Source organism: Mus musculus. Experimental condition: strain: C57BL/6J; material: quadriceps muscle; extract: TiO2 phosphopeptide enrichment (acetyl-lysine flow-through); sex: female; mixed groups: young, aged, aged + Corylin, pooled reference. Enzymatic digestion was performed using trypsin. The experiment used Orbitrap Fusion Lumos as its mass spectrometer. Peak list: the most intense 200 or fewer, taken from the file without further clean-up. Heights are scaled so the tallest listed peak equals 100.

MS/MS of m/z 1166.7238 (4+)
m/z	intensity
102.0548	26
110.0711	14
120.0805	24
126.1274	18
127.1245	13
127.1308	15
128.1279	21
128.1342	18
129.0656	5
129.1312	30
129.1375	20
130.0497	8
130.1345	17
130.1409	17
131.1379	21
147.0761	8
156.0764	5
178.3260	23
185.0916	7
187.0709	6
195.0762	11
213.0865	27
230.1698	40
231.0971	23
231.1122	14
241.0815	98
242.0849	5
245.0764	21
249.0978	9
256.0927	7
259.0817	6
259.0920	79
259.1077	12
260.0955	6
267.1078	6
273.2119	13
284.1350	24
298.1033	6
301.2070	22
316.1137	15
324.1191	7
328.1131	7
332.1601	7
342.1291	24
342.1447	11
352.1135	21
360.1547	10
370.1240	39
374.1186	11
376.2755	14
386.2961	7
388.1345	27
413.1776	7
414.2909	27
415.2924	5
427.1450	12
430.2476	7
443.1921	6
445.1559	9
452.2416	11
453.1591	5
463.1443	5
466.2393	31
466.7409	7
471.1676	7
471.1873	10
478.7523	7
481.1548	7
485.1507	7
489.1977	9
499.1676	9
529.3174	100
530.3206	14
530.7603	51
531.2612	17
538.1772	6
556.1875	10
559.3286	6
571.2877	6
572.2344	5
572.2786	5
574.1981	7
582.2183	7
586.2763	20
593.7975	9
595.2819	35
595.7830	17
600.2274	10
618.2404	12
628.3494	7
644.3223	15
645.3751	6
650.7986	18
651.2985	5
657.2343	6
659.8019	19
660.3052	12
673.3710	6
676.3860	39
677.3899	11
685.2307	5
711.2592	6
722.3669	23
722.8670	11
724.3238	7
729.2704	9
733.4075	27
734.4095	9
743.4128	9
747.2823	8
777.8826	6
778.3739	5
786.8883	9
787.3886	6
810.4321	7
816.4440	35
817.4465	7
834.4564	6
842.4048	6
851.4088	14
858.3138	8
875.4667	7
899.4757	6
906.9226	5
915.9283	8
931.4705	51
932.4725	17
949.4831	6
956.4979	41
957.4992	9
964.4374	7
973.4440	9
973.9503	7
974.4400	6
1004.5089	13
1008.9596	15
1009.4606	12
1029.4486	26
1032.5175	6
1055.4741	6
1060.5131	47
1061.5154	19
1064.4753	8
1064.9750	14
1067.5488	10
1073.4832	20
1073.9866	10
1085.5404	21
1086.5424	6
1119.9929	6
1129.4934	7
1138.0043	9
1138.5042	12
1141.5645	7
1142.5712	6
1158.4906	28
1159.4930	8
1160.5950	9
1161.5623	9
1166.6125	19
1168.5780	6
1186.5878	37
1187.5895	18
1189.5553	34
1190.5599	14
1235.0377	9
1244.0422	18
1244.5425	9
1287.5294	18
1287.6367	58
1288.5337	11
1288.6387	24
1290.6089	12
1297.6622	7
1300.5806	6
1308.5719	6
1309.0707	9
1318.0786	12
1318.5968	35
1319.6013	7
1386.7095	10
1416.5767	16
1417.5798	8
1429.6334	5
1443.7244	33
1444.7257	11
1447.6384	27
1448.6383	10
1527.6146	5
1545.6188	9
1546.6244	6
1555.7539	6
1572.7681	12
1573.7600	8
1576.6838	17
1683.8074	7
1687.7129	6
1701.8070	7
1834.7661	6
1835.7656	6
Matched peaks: imm E = 102.0548, imm H = 110.0711, imm F = 120.0805, tag reporter = 126.1274, tag reporter = 127.1245, tag reporter = 127.1308, tag reporter = 128.1279, tag reporter = 128.1342, y(1)-H2O = 129.0656, tag reporter = 129.1312, tag reporter = 129.1375, tag reporter = 130.1345, tag reporter = 130.1409, tag reporter = 131.1379, y(1) = 147.0761, int(AD) = 187.0709, int(TE-H2O) = 213.0865, whole tag = 230.1698, int(TE) = 231.0971, int(EE-H2O) = 241.0815, int(EE-H2O) M+1 = 242.0849, int(DE) = 245.0764, int(EE) = 259.0920, int(EE) M+1 = 260.0955, y(2)-NH3 = 267.1078, a(1) = 273.2119, y(2) = 284.1350, int(EAD-H2O) = 298.1033, b(1) = 301.2070, int(EAD) = 316.1137, int(EEE-H2O) = 370.1240, int(DEE) = 374.1186, a(2) = 386.2961, int(EEE) = 388.1345, y(3) = 413.1776, b(2) = 414.2909, b(2) M+1 = 415.2924, int(EEAD) = 445.1559, y(6)(2+) = 478.7523, b(3) = 529.3174, b(3) M+1 = 530.3206, y(8)(2+) = 593.7975, y(9)(2+) = 644.3223, int(TEGK[+229.1629]) = 645.3751, int(EGK[+229.1629]E) = 673.3710, b(4) = 676.3860, b(4) M+1 = 677.3899, y(11)(2+) = 722.3669, y(11)(2+) M+1 = 722.8670, b(5) = 733.4075, b(5) M+1 = 734.4095, y(12)-H2O(2+) = 777.8826, y(12)-NH3(2+) = 778.3739, y(12)(2+) = 786.8883, y(12)(2+) M+1 = 787.3886, b(6)-H3PO4 = 816.4440, b(6)-H3PO4 M+1 = 817.4465, y(13)-H2O(2+) = 842.4048, y(13)(2+) = 851.4088, y(5) = 899.4757, y(14)-H2O(2+) = 906.9226, y(14)(2+) = 915.9283, b(7)-H3PO4 = 931.4705, b(7)-H3PO4 M+1 = 932.4725, y(6) = 956.4979, y(6) M+1 = 957.4992, y(15)-H2O(2+) = 964.4374, y(15)(2+) = 973.4440, y(15)(2+) M+1 = 973.9503, y(16)(2+) = 1008.9596, y(16)(2+) M+1 = 1009.4606, b(7) = 1029.4486, b(8)-H3PO4 = 1060.5131, b(8)-H3PO4 M+1 = 1061.5154, y(17)-H2O(2+) = 1064.4753, y(17)-NH3(2+) = 1064.9750, y(17)(2+) = 1073.4832, y(17)(2+) M+1 = 1073.9866, y(7) = 1085.5404, y(7) M+1 = 1086.5424, y(18)-NH3(2+) = 1129.4934, y(18)(2+) = 1138.0043, y(18)(2+) M+1 = 1138.5042, b(8) = 1158.4906, b(8) M+1 = 1159.4930, y(8)-H2O = 1168.5780, y(8) = 1186.5878, y(8) M+1 = 1187.5895, b(9)-H3PO4 = 1189.5553, b(9)-H3PO4 M+1 = 1190.5599, y(20)-H3PO4(2+) = 1244.0422, y(20)-H3PO4(2+) M+1 = 1244.5425, b(9) = 1287.5294, y(9) = 1287.6367, b(9) M+1 = 1288.5337, y(9) M+1 = 1288.6387, b(10)-H3PO4 = 1318.5968, b(10)-H3PO4 M+1 = 1319.6013, y(10) = 1386.7095, b(10) = 1416.5767, b(10) M+1 = 1417.5798, y(11) = 1443.7244, y(11) M+1 = 1444.7257, b(11)-H3PO4 = 1447.6384, b(11)-H3PO4 M+1 = 1448.6383, b(11)-H2O = 1527.6146, b(11) = 1545.6188, b(11) M+1 = 1546.6244, y(12)-NH3 = 1555.7539, y(12) = 1572.7681, y(12) M+1 = 1573.7600, b(12)-H3PO4 = 1576.6838, y(13)-H2O = 1683.8074, y(13) = 1701.8070, b(14)-H3PO4 = 1834.7661, b(14)-H3PO4 M+1 = 1835.7656
Leading candidate: [+229.1629]-AIDFGT[+79.9663]DEEEEEEEFT[+79.9663]EEEADEEEGVTTEGK[+229.1629]EEHQ (0.99)
Modified residues: a TMT 6/10/11-plex tag on the N-terminus, phosphorylation on T6, phosphorylation on T16 and a TMT 6/10/11-plex tag on K31 | Formula: C182[13C]8H283N41[15N]2O89P2 | Calculated mass: 4662.8625 Da | Mass error: +0.8 ppm | Intensity explained: 71% | Backbone bonds with an ion: 27 of 34 | Organism: Mus musculus | Order taken from the database: T6-D7, E12-E17, K31-E32